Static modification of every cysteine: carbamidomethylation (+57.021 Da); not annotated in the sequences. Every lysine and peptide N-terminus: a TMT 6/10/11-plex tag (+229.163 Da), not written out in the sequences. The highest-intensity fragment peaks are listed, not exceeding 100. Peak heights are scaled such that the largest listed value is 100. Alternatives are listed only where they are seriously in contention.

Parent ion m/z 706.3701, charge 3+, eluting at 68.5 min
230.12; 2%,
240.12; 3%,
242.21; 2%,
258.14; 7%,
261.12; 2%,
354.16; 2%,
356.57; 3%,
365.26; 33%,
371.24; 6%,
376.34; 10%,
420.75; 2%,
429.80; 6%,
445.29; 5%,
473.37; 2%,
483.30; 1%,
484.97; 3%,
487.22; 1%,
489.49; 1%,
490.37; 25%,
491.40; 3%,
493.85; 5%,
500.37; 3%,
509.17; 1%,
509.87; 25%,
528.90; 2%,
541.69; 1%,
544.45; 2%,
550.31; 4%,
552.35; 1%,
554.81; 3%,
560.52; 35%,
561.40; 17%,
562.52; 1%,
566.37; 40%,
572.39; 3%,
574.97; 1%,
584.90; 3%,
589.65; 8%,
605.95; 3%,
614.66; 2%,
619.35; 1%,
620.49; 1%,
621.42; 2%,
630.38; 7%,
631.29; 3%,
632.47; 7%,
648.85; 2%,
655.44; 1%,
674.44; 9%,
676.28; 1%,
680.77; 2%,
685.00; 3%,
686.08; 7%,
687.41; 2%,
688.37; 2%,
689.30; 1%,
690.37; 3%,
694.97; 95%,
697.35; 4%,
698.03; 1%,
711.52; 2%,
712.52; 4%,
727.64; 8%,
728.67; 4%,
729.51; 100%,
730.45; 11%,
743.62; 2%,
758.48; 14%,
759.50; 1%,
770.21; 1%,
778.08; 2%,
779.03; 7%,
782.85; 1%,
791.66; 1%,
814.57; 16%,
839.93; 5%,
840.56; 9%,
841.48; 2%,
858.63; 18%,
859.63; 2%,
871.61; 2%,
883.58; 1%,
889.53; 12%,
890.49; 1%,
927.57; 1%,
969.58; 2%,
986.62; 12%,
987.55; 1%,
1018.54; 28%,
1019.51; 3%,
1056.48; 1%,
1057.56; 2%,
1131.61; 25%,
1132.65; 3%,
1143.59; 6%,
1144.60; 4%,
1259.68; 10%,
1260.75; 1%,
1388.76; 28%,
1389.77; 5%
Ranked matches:
* EQEAAMEIQEPAANK, 99%
Mods: only the fixed ones; Precursor error: +0.4 ppm; Intensity explained: 77%; Backbone bonds with an ion: 11 of 14; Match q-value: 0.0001; Protein: PHD finger protein 3 (PHF3, Q92576); Position in protein: 1069-1083; Observed mass: 2116.088 Da
Fragment assignments: [(365.26, "y5++"), (376.34, "y1+"), (429.80, "y6++"), (473.37, "y2-NH3+"), (484.97, "y7-H2O++"), (490.37, "y2+"), (491.40, "y2+ 13C"), (493.85, "y7++"), (509.87, "b7++"), (550.31, "y8++"), (561.40, "y3+"), (562.52, "y3+ 13C"), (566.37, "b8++"), (605.95, "y9-H2O++"), (630.38, "b9++"), (632.47, "y4+"), (686.08, "b10-H2O++"), (687.41, "b4+"), (694.97, "b10++"), (712.52, "y5-NH3+"), (729.51, "y5+"), (730.45, "y5+ 13C"), (758.48, "b5+"), (759.50, "b5+ 13C"), (779.03, "b12++"), (814.57, "b13++"), (840.56, "y6-H2O+"), (841.48, "y6-H2O+ 13C"), (858.63, "y6+"), (859.63, "y6+ 13C"), (889.53, "b6+"), (890.49, "b6+ 13C"), (969.58, "y7-NH3+"), (986.62, "y7+"), (987.55, "y7+ 13C"), (1018.54, "b7+"), (1019.51, "b7+ 13C"), (1131.61, "b8+"), (1132.65, "b8+ 13C"), (1259.68, "b9+"), (1260.75, "b9+ 13C"), (1388.76, "b10+"), (1389.77, "b10+ 13C")]

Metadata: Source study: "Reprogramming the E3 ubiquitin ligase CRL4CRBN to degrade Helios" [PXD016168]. Sample: Homo sapiens. Conditions of this sample: run type: fraction series; strain: Jurkat; material: cells; health: T-cell acute lymphoblastic leukemia cell line; time: 4 hours; tmt channels: vehicle (DMSO) x3, ALV1 1 µM, ALV2 1 µM; fraction: 14. Enzymatic digestion was performed using trypsin. Fragmentation was carried out by CID, with Orbitrap Fusion Lumos as the instrument. Fragment tolerance: 0.5 m/z.